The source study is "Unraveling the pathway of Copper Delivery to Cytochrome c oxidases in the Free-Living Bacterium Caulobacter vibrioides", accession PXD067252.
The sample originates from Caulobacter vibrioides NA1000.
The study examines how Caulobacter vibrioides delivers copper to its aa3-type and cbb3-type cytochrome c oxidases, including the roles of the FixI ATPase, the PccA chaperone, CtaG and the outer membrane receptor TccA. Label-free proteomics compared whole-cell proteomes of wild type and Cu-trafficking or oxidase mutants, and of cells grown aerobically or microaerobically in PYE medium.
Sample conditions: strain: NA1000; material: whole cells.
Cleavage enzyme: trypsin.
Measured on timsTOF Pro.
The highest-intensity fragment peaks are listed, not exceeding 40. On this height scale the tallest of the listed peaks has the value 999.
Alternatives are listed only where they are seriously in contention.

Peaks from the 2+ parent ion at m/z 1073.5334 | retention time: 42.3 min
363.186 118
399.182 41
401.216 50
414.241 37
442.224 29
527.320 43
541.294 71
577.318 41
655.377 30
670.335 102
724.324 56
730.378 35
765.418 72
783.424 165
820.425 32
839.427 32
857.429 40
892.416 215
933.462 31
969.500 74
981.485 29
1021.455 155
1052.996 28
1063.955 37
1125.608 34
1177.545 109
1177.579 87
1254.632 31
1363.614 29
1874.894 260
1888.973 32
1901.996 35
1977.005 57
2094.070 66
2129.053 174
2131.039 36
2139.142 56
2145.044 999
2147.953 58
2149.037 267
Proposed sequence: ALSPATEIWGVEPAGFDETR
Reliability: 0.90
Modifications: none; Molecular formula: C96H144N24O32; Explained intensity: 35%; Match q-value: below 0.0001; Species: Caulobacter vibrioides; Observed mass: 2145.052 Da; Order not shown by the fragments: A1-S3, P4-T6, G10-V11, P13-A14, G15-R20
Peak labels: 724.32 -> y6, 892.42 -> y8, 1021.46 -> y9, 1177.55 -> y11, 1363.61 -> y12, 1874.89 -> y17, 541.29 -> b6, 670.34 -> b7, 783.42 -> b8, 969.50 -> b9, 1125.61 -> b11, 1254.63 -> b12, 765.42 -> b8-H2O
Looks chimeric with: VASVGLDSQIELNGWTISEK/2 at m/z 1073.55, with 363.19 -> y3, 527.32 -> b6, 577.32 -> y5, 857.43 -> b9